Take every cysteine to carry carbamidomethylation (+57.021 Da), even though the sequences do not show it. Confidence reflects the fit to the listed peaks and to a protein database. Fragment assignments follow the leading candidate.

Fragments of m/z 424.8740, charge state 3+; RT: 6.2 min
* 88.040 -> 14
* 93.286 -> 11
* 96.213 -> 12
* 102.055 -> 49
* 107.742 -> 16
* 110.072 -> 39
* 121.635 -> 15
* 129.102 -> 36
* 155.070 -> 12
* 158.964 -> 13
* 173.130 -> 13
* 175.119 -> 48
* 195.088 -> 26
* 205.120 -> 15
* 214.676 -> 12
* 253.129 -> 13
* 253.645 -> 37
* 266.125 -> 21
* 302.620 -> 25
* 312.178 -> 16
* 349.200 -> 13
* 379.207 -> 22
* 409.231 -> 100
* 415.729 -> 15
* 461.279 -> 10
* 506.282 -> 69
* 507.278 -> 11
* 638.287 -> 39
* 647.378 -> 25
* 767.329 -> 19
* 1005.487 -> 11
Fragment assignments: y1 at 175.119; y2 at 312.178; y3 at 409.231; y3 2+ at 205.120; y4 at 506.282; y4 2+ at 253.645; b2 at 195.088; b3 at 266.125; b4 at 379.207; b7 at 638.287; b8 at 767.329; b6-H2O 2+ at 253.129; immonium D at 88.040; immonium E at 102.055; immonium H at 110.072
Leading candidate: HGALSGDEPPHR
Conf.: firm
Calculated monoisotopic mass: 1271.6007 Da
Cleavages seen: 8 of 11
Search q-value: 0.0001
Protein's organism: Aspergillus brasiliensis
Neutral mass: 1271.600 Da

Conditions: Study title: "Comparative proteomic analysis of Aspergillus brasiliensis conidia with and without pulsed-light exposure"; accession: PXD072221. The sample material stems from Aspergillus brasiliensis CBS 101740. The sample: strain: CBS 101740; material: conidia; treatment: untreated control; dose: 0 J/cm2. Protein digestion was performed with trypsin. Instrument: Q Exactive HF.